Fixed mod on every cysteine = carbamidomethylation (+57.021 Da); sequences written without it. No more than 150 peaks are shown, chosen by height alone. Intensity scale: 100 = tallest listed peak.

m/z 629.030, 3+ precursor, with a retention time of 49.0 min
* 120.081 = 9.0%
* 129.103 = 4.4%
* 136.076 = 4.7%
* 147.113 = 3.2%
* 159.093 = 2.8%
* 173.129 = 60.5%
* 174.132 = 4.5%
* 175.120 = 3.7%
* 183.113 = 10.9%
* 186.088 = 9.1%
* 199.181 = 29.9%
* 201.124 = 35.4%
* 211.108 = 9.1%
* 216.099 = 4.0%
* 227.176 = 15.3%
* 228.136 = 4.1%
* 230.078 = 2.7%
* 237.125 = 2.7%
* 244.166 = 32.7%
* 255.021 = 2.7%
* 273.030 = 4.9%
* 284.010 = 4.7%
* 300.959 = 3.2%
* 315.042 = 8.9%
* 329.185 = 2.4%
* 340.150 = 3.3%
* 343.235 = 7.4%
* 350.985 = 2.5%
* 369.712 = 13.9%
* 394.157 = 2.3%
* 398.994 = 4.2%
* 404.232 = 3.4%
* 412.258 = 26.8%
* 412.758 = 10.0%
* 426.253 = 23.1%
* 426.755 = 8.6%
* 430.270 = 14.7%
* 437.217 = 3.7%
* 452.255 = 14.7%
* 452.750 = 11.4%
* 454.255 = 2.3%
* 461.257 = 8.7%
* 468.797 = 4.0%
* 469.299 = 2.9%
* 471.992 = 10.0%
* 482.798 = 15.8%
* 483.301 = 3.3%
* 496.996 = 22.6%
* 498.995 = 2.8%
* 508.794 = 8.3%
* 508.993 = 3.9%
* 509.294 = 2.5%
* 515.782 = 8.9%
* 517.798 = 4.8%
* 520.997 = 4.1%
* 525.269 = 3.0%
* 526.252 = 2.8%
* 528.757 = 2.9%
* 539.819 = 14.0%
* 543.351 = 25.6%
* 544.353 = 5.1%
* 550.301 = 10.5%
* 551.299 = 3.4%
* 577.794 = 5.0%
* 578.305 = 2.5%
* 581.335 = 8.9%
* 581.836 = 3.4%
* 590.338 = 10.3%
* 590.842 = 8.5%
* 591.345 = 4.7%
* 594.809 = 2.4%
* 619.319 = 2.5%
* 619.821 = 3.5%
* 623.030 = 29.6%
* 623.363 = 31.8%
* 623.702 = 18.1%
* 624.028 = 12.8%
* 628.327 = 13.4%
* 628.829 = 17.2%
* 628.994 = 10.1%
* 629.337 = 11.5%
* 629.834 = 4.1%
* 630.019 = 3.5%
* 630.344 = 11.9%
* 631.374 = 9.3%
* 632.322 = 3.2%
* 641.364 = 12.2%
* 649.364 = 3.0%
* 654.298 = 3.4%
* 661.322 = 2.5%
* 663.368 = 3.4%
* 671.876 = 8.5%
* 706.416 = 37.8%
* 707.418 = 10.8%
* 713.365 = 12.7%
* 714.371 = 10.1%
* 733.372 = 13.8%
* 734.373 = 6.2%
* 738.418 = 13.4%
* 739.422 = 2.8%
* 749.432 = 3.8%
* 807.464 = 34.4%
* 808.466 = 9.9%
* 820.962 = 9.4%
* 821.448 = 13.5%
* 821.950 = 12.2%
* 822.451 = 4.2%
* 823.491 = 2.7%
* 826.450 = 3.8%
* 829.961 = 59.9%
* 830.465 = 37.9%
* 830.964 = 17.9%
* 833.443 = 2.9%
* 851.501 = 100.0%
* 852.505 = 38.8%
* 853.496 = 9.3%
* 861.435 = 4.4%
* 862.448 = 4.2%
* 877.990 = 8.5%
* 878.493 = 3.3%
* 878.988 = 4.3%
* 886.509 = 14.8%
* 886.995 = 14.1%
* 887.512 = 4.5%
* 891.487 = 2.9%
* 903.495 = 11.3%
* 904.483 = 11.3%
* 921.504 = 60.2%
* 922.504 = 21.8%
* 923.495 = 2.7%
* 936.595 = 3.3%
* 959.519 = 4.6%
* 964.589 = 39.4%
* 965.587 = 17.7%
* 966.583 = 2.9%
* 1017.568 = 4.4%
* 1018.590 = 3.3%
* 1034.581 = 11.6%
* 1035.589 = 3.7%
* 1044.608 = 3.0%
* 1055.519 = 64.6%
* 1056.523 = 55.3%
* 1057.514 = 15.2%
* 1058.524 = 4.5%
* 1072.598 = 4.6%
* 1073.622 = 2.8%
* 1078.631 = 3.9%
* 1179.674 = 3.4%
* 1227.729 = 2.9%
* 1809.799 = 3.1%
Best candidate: IIEREPLINTYISVPK
Confidence in the match: very high, 99%
Lower-ranked matches: none
Modified residues: none
Taxon: Homo sapiens
Measured neutral mass: 1884.068 Da
Stretches of unproven order: E3-E5
Ion assignments: 147.113 [y_1], 244.166 [y_2], 343.235 [y_3], 430.270 [y_4], 543.351 [y_5], 706.416 [y_6], 807.464 [y_7], 404.232 [y_7++], 921.504 [y_8], 461.257 [y_8++], 1034.581 [y_9], 517.798 [y_9++], 829.961 [y_14++], 886.509 [y_15++], 227.176 [b_2], 641.364 [b_5], 738.418 [b_6], 369.712 [b_6++], 851.501 [b_7], 426.253 [b_7++], 964.589 [b_8], 482.798 [b_8++], 1078.631 [b_9], 539.819 [b_9++], 1179.674 [b_10], 590.338 [b_10++], 671.876 [b_11++], 129.103 [y_1-H2O], 412.258 [y_4-H2O], 903.495 [y_8-H2O], 904.483 [y_8-NH3], 452.255 [y_8-H2O++], 452.750 [y_8-NH3++], 1017.568 [y_9-NH3], 508.794 [y_9-H2O++], 820.962 [y_14-H2O++], 821.448 [y_14-NH3++], 877.990 [y_15-NH3++], 581.335 [b_10-H2O++], 663.368 [b_11-NH3++], 199.181 [a_2], 936.595 [a_8], 623.030 [prec-H2O+++], 173.129 [int IS-CO], 183.113 [int IS-H2O], 201.124 [int IS], 216.099 [int NT], 228.136 [int IN], 329.185 [int INT], 136.076 [imm Y], 174.132 [int IS-CO isotope], 426.755 [b_7++ isotope], 483.301 [b_8++ isotope], 509.294 [y_9-H2O++ isotope], 544.353 [y_5 isotope], 581.836 [b_10-H2O++ isotope], 590.842 [b_10++ isotope], 591.345 [b_10++ 2nd isotope], 623.363 [prec-H2O+++ isotope], 623.702 [prec-H2O+++ 2nd isotope], 707.418 [y_6 isotope], 739.422 [b_6 isotope], 808.466 [y_7 isotope], 821.950 [y_14-NH3++ isotope], 822.451 [y_14-NH3++ 2nd isotope], 830.465 [y_14++ isotope], 830.964 [y_14++ 2nd isotope], 852.505 [b_7 isotope], 878.493 [y_15-NH3++ isotope], 878.988 [y_15-NH3++ 2nd isotope], 922.504 [y_8 isotope], 965.587 [b_8 isotope], 966.583 [b_8 2nd isotope], 1035.589 [y_9 isotope]

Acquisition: Organism of origin: Homo sapiens. Fragmentation: HCD.